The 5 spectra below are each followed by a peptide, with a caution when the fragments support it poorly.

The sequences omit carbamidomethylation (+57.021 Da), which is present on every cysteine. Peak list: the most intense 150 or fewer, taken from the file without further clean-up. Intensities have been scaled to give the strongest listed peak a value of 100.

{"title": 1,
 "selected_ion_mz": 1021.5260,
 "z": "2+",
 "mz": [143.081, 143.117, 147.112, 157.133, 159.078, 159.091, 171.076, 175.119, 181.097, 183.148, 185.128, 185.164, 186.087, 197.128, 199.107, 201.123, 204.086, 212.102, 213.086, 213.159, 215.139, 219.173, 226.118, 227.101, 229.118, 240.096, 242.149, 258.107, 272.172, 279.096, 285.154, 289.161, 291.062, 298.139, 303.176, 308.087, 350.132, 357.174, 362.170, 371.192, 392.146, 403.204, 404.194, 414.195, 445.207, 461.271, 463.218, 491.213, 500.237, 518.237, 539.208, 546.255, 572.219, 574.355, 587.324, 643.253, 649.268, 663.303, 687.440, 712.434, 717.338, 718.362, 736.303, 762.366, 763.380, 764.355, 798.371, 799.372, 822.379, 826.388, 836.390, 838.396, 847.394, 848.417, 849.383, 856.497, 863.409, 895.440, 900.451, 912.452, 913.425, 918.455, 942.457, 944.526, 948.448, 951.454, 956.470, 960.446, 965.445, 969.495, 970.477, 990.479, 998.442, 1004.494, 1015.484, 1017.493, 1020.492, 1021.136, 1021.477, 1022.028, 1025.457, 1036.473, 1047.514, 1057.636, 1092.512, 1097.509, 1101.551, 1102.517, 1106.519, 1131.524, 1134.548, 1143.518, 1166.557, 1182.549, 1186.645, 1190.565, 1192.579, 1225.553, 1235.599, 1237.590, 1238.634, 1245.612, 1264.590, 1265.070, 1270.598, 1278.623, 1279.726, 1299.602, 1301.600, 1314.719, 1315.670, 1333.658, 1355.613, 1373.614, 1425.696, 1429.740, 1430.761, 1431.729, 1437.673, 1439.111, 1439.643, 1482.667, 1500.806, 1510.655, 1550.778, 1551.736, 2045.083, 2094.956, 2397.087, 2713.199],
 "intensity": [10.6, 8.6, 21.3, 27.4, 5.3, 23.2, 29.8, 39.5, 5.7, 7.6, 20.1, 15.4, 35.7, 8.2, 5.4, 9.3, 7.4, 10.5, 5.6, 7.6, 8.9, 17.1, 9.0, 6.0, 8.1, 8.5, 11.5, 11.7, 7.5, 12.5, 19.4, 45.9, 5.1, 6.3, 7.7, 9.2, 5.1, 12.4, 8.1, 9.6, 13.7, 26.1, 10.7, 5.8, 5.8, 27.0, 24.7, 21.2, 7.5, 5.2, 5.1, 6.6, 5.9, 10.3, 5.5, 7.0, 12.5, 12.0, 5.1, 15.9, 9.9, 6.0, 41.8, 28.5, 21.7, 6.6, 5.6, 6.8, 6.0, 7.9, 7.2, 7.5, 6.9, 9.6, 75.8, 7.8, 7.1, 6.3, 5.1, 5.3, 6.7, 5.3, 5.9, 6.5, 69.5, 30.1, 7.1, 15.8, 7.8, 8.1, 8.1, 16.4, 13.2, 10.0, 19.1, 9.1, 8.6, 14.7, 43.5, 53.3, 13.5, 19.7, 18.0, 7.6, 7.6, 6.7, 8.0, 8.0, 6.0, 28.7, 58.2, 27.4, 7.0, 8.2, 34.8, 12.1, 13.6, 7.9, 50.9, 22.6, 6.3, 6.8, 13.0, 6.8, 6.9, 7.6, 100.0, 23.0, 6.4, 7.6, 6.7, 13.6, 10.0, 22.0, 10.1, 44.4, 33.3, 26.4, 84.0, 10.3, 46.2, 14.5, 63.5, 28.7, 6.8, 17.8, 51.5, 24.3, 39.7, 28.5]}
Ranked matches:
1. GQVEQAN[+0.9840]QELQELIQSVK [85%]
Modified residues: deamidation on N7
Error: +2.3 ppm
Backbone bonds with an ion: 13 of 17
Labelled peaks:
147.112,y1
461.271,y4
574.355,y5
687.440,y6
944.526,y8
1057.636,y9
1186.645,y10
1314.719,y11
1429.740,y12
1500.806,y13
186.087,b2
285.154,b3
414.195,b4
1355.613,b12

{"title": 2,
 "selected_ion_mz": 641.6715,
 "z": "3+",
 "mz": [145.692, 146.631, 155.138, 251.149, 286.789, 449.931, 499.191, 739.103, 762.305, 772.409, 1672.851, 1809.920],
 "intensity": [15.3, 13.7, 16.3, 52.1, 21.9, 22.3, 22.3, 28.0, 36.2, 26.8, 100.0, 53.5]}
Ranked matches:
1. LHELQEK[+14.0157]LSPLGEEMR [15%]
2. LHELQEKLSPLGE[+14.0157]EMR [5%]
3. LHELQEKLSPLGEE[+14.0157]MR [5%]
4. LHELQE[+14.0157]KLSPLGEEMR [5%]
The peaks do not settle the modification site.
Labelled peaks under the best match:
772.409,y13 2+
1672.851,y14
1809.920,y15
251.149,b2

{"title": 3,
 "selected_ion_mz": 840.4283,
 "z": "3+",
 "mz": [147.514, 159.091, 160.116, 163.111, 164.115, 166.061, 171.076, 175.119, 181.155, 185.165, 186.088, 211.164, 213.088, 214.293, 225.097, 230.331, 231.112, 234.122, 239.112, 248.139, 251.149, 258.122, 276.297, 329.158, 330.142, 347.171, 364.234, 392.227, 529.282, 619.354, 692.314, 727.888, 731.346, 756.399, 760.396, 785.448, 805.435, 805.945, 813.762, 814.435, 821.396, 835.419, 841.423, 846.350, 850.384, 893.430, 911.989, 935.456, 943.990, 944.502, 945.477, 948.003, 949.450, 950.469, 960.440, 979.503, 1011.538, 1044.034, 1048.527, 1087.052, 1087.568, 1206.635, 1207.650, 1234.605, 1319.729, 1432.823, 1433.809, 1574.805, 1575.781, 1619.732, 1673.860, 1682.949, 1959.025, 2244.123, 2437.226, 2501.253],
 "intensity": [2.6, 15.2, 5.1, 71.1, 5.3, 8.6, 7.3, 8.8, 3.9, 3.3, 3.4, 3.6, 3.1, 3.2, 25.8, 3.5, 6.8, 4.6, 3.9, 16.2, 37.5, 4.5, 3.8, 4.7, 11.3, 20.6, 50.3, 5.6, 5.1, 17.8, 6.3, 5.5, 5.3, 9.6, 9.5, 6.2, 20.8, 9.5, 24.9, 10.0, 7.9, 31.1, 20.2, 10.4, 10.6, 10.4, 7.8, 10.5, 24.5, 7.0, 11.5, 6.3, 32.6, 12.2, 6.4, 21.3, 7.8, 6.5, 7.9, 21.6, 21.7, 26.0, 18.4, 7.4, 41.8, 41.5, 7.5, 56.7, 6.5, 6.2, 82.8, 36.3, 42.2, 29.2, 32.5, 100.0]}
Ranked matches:
1. QFASQANVVGPWIQTK[+14.0157]M[+15.9949]EEIGR [20%]
2. QFASQANVVGPWIQTKM[+15.9949]E[+14.0157]EIGR [5%]
3. QFASQANVVGPWIQTKM[+15.9949]EE[+14.0157]IGR [5%]
The peaks do not settle the modification site.
Labelled peaks under the best match:
175.119,y1
1574.805,y13
1673.860,y14
943.990,y16 2+
979.503,y17 2+
1087.052,y19 2+
2244.123,y20
347.171,b3
945.477,b9
911.989,y16-CH4SO 2+
258.122,b2-H2O
329.158,b3-H2O
330.142,b3-NH3
950.469,b17-NH3 2+
248.139,a2
159.091,imm W

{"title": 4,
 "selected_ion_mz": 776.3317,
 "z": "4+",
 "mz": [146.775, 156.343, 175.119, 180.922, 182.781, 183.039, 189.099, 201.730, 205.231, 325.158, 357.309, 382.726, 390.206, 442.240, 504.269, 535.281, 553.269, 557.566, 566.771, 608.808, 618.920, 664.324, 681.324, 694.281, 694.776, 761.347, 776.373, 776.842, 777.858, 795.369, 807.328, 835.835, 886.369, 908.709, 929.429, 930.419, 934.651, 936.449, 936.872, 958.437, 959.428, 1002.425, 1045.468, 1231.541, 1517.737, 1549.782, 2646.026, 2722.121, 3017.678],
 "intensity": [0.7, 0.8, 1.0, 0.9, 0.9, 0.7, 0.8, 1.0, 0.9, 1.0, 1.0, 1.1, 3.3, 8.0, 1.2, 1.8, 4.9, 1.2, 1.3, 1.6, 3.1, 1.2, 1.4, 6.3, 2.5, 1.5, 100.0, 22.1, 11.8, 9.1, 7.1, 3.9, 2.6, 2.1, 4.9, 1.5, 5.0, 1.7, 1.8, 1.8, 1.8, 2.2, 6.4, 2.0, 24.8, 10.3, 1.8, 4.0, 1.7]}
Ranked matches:
1. CDN[+0.9840]CRRPGGEPSPEGTTGQSYNQYSQR [75%]
Labelled peaks:
175.119,y1
390.206,y3
553.269,y4
681.324,y5
795.369,y6
958.437,y7
1045.468,y8
694.281,b12 2+
807.328,b14 2+
835.835,b15 2+
557.566,b15 3+
886.369,b16 2+
936.872,b17 2+
694.776,b12 2+ iso1

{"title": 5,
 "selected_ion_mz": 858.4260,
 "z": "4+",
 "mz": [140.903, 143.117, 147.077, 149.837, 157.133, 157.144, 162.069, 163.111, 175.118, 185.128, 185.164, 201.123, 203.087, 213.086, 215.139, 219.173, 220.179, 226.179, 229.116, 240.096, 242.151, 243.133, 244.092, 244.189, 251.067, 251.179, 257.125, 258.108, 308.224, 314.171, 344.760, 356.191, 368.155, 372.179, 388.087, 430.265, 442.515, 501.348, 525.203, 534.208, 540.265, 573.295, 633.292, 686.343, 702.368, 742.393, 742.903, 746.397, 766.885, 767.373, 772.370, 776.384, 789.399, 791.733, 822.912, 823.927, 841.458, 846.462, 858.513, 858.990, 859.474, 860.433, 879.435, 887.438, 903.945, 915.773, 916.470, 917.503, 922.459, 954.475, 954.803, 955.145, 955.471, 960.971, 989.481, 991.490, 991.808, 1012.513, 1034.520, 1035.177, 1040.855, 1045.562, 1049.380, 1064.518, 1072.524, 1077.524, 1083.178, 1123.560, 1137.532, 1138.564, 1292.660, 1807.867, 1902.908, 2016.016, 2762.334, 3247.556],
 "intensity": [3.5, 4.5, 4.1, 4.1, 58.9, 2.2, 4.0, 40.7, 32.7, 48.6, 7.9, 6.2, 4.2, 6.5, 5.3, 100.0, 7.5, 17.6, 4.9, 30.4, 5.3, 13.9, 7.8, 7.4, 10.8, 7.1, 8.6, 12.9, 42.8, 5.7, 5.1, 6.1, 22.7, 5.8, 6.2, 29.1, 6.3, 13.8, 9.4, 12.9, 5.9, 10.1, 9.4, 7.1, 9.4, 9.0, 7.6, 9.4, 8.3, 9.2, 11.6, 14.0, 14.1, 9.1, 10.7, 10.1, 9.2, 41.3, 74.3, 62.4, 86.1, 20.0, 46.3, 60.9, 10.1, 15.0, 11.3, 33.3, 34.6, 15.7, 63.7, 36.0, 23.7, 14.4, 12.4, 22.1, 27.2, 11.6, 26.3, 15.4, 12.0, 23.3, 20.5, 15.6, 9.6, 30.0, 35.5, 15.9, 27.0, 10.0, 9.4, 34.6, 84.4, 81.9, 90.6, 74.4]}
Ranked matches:
1. ALEQQVEEMKTQLEELEDELQATEDAK[+14.0157]LR [85%]
Modified residues: methylation on K27
Error: -2.1 ppm
Backbone bonds with an ion: 15 of 28
Labelled peaks:
175.118,y1
501.348,y4
251.179,y4 2+
846.462,y7
917.503,y8
1045.562,y9
822.912,y14 2+
887.438,y15 2+
1902.908,y16
2016.016,y17
791.733,y20 3+
2762.334,y23
954.475,y24 3+
185.128,b2
314.171,b3
1072.524,b18 2+
157.133,a2
356.191,internal QQV
372.179,internal LEE

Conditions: Taxon: Homo sapiens. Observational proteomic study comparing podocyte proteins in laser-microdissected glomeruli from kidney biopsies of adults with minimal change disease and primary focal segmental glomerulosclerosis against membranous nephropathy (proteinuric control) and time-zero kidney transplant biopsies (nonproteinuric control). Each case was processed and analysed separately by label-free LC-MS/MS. Peptides were produced with trypsin as the protease. Instrument for these spectra: Q Exactive.